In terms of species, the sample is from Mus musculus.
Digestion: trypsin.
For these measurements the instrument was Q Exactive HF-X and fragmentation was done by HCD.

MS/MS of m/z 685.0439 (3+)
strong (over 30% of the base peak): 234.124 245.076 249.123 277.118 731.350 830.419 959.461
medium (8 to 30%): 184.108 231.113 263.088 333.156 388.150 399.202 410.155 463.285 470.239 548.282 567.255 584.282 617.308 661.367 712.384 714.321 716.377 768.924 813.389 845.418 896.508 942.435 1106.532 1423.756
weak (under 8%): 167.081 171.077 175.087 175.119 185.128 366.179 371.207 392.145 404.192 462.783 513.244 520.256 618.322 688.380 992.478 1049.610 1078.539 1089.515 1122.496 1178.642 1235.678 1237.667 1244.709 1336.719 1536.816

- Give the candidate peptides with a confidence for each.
  * NFAALLSTGEFLKLPFER (confidence 0.99)

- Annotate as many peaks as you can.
  234.124 a2; 548.282 y4; 333.156 b3; 768.924 y13^2; 712.384 y12^2; 661.367 y5; 896.508 y16^2; 1423.756 y12; 1049.610 y8; 175.119 y1; 1235.678 y10; 404.192 b4; 1336.719 y11; 1178.642 y9

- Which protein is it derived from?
  Kelch-like protein 13 (Klhl13, Q80TF4), residues 221 to 238.

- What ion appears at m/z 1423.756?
  Assignment for m/z 1423.756: y12, i.e. the last 12 residues (STGEFLKLPFER), charge 1+.

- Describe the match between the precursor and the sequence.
  Taking 685.0421 as the calculated m/z, the error equals +2.7 ppm.

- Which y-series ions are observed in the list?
  y1, y4, y5, y8, y9, y10, y11, y12, y13 and y16.